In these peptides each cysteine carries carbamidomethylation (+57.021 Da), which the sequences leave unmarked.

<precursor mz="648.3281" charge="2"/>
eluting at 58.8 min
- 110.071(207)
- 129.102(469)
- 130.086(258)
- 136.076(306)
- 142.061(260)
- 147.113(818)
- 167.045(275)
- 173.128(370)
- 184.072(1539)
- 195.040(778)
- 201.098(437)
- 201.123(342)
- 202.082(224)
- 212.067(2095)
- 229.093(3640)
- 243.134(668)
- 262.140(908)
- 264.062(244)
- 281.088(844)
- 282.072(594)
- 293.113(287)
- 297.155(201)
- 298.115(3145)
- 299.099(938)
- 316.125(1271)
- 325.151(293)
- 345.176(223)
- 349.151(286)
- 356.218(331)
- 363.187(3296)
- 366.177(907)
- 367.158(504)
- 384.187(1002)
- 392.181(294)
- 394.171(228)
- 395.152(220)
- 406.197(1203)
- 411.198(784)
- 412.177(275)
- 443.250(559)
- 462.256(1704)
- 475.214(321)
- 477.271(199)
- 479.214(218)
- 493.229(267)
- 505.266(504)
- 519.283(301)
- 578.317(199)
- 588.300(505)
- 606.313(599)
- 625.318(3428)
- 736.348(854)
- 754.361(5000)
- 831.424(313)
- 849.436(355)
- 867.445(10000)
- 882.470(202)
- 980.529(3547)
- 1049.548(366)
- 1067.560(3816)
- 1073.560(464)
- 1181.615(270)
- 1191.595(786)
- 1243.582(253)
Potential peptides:
- NNSIIEYVTDK (confidence 0.99)
PTMs: none
Chemical formula: C56H90N14O21
Calculated mass: 1294.6405 Da
Mass error: +0.9 ppm
Matched intensity: 83%
Backbone bonds with an ion: 9 of 10
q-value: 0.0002
Measured neutral mass: 1294.642 Da
Cleavage: one end was not made by the enzyme
Order taken from the database: none
Identified fragments: y1 (147.11), y2 (262.14), y3 (363.19), y4 (462.26), y5 (625.32), y6 (754.36), y7 (867.45), y8 (980.53), y9 (1067.56), b2 (229.09), b3 (316.13), y1-18 (129.10), y1-17 (130.09), y3-18 (345.18), y6-18 (736.35), y7-18 (849.44), y9-18 (1049.55), b2-17 (212.07), b3-18 (298.12), b3-17 (299.10), b4-18 (411.20), a2 (201.10), internal SI-28 (173.13), internal NS-18 (184.07), internal SI (201.12), internal NS (202.08), internal IE (243.13), internal EY (293.11), internal IIE (356.22), internal EYV (392.18), internal IEY (406.20), internal SIIE (443.25), internal YVTD (479.21), internal EYVT (493.23), internal IEYV (505.27), internal IIEY (519.28), immonium Y (136.08)

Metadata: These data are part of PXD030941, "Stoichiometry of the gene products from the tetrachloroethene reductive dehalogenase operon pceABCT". The peptides come from proteins digested with trypsin. Acquisition instrument: Orbitrap Exploris 480.